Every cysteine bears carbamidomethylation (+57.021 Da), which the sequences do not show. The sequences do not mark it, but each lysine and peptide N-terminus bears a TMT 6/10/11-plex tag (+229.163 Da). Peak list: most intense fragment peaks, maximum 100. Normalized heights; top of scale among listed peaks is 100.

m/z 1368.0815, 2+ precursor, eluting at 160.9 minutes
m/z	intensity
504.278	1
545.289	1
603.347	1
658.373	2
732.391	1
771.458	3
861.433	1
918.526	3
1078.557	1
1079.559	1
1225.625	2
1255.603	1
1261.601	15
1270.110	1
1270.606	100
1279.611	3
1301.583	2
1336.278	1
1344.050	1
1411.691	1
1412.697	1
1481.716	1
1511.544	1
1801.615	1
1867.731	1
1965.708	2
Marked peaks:
504.28,y4
545.29,b3
603.35,y5
658.37,b4
732.39,y6
771.46,b5
861.43,y7
918.53,b6
1078.56,b7
1079.56,b7 13C
1225.63,b8
1411.69,b10
1412.70,b10 13C
Proposed peptides:
#1 NSNILFCFGES[Phospho]S[Phospho]EEEVLSER	0.90
Modifications: phosphorylation on S11 and phosphorylation on S12
Formula: C107[13C]4H174N27[15N]O46P2S
Calculated monoisotopic mass: 2734.1437 Da
Precursor error: +1.7 ppm
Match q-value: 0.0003
Neutral mass: 2734.148 Da
Order not fixed by the main ion series: N1-N3, G9-E10, S11-E13, L17-R20

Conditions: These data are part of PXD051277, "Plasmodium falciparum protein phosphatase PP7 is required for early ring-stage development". Sample species: Plasmodium falciparum 3D7. Recorded for this sample: strain: 3D7 DiCre PP7-HA:loxP; material: schizonts (saponin-lysed parasite pellet); medium: RPMI 1640 with Albumax II in human erythrocytes; extract: SMOAC phosphopeptide enrichment, basic reversed-phase fractionation; tmt channels: vehicle (DMSO) vs rapamycin-induced PP7 disruption, 5 each; fraction: fraction 4. Digest: trypsin. Fragment spectra were generated by CID and measured on Orbitrap Eclipse.